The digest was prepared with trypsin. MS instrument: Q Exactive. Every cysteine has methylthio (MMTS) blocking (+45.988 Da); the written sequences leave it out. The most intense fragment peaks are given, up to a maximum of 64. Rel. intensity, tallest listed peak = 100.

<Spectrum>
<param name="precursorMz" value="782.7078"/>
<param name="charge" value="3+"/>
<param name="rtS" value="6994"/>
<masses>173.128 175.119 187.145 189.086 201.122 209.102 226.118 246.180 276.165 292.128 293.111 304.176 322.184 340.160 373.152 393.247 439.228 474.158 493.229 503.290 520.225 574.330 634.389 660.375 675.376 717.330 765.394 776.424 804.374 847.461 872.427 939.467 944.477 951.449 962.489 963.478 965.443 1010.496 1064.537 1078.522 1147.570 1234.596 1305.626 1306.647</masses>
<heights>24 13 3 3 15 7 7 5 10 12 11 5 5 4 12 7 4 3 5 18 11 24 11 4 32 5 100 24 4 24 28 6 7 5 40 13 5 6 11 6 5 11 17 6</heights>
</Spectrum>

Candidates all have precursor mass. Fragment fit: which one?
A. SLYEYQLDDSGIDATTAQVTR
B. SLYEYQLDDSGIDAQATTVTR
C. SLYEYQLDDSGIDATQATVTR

The answer is A, SLYEYQLDDSGIDATTAQVTR.

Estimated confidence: 99%
Fragment assignments:
mz,ion
175.119,y1
276.165,y2
503.290,y4
574.330,y5
675.376,y6
776.424,y7
847.461,y8
962.489,y9
201.122,b2
493.229,b4
944.477,y9-18
173.128,a2
292.128,internal YQ
293.111,internal YE